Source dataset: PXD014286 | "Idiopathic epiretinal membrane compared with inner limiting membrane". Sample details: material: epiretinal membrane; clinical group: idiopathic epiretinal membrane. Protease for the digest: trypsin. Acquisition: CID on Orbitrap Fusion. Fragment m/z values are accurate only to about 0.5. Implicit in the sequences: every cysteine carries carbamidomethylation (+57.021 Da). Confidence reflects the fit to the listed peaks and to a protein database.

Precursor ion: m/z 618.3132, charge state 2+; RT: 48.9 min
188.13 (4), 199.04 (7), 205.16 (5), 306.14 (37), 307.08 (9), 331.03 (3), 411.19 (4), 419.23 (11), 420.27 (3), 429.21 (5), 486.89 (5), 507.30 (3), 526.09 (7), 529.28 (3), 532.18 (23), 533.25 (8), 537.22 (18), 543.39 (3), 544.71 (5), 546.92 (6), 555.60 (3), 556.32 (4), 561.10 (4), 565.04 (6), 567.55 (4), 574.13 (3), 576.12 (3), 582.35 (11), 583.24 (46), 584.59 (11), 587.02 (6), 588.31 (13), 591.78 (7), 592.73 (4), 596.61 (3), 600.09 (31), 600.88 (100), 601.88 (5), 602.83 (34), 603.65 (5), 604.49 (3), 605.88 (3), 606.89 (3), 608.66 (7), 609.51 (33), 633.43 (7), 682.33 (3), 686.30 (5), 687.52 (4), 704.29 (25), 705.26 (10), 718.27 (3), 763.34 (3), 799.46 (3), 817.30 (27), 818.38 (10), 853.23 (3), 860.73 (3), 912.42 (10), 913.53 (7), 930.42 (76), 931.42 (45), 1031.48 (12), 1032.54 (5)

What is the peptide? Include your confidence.
DVTDTTALITW
Confidence in the match: 99%
Alternatives: none

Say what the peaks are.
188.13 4 none
199.04 7 none
205.16 5 y1
306.14 37 y2
307.08 9 none
331.03 3 none
411.19 4 none
419.23 11 y3
420.27 3 y3 13C
429.21 5 none
486.89 5 none
507.30 3 none
526.09 7 none
529.28 3 none
532.18 23 b5 or y4
533.25 8 none
537.22 18 none
543.39 3 none
544.71 5 none
546.92 6 none
555.60 3 none
556.32 4 none
561.10 4 none
565.04 6 none
567.55 4 none
574.13 3 none
576.12 3 none
582.35 11 none
583.24 46 none
584.59 11 none
587.02 6 none
588.31 13 none
591.78 7 none
592.73 4 none
596.61 3 none
600.09 31 none
600.88 100 none
601.88 5 none
602.83 34 none
603.65 5 none
604.49 3 none
605.88 3 none
606.89 3 none
608.66 7 none
609.51 33 precursor-H2O++
633.43 7 none
682.33 3 none
686.30 5 none
687.52 4 none
704.29 25 b7 or y6
705.26 10 none
718.27 3 none
763.34 3 none
799.46 3 none
817.30 27 b8
818.38 10 b8 13C
853.23 3 none
860.73 3 none
912.42 10 b9-H2O
913.53 7 b9-H2O 13C
930.42 76 b9
931.42 45 b9 13C
1031.48 12 b10
1032.54 5 b10 13C